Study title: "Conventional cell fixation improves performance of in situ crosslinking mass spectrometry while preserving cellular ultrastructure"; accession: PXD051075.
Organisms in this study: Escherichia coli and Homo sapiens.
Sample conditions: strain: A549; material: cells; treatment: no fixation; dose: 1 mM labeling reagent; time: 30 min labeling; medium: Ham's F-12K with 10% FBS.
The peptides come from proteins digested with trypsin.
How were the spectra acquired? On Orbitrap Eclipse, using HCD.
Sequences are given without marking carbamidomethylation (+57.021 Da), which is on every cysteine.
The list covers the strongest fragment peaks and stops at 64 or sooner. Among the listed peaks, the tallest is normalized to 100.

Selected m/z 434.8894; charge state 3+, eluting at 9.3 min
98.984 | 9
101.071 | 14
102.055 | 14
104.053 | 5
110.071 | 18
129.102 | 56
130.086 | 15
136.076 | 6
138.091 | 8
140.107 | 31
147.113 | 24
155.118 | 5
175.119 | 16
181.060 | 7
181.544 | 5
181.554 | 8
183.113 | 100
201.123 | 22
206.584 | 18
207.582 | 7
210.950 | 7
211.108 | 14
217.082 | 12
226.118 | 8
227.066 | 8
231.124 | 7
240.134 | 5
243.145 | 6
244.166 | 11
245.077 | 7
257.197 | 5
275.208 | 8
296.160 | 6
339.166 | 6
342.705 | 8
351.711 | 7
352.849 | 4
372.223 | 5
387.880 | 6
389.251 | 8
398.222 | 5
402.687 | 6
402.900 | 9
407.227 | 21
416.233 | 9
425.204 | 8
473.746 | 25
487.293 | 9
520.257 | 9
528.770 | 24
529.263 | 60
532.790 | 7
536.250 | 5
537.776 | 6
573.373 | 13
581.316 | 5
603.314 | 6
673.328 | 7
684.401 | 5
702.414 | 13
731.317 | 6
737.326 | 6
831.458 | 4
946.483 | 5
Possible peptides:
* EVQDEEK(+56.03)NKK (confidence 90%)
Formula: C54H91N15O22
Neutral mass: 1301.646 Da
Order not fixed by the main ion series: E1-V2
Fragment annotation:
101.071	Q immonium
102.055	a1
129.102	y1-H2O
130.086	y1-NH3
147.113	y1
201.123	a2
211.108	b2-H2O
257.197	y2-H2O
275.208	y2
339.166	b3-H2O
342.705	y5-H2O++
351.711	y5++
372.223	y3-NH3
389.251	y3
407.227	y6-H2O++
416.233	y6++
473.746	y7++
528.770	y8-H2O++
529.263	y8-NH3++
537.776	y8++
573.373	y4
684.401	y5-H2O
702.414	y5
831.458	y6
946.483	y7